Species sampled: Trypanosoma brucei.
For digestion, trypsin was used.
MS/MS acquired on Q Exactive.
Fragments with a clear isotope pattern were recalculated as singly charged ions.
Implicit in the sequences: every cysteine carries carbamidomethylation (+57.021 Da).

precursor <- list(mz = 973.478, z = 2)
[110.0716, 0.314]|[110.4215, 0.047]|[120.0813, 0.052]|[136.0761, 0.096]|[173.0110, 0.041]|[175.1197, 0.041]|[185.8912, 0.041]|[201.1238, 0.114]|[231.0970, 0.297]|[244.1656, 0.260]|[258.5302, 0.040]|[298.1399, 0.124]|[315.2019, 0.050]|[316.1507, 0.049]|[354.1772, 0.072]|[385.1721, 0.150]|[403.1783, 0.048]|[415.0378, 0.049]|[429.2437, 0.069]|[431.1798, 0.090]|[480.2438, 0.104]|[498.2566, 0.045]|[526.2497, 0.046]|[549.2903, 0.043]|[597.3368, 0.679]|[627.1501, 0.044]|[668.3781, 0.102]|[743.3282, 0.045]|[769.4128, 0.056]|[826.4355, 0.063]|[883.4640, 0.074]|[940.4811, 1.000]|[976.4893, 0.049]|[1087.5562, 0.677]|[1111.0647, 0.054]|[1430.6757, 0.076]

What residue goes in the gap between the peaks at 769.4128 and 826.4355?
The peaks are 57.0227 apart, matching glycine (G) with residue mass 57.0215.

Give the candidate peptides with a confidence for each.
DTVSLDDLFGGGTAPAGGAPK 0.99

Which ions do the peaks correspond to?
120.0813 -> F immonium, 201.1238 -> internal TV, 244.1656 -> y2, 298.1399 -> b3-H2O, 315.2019 -> y3, 316.1507 -> b3, 354.1772 -> internal PAGGA, 385.1721 -> b4-H2O, 403.1783 -> b4, 429.2437 -> y5, 498.2566 -> b5-H2O, 597.3368 -> y7, 668.3781 -> y8, 769.4128 -> y9, 826.4355 -> y10, 883.4640 -> y11, 940.4811 -> y12, 1087.5562 -> y13, 1430.6757 -> y16

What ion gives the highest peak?
The peak at m/z 940.4811 is y12: the last 12 residues (GGGTAPAGGAPK), charge 1+.

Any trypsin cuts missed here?
It has none.

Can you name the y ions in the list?
y2, y3, y5, y7, y8, y9, y10, y11, y12, y13 and y16.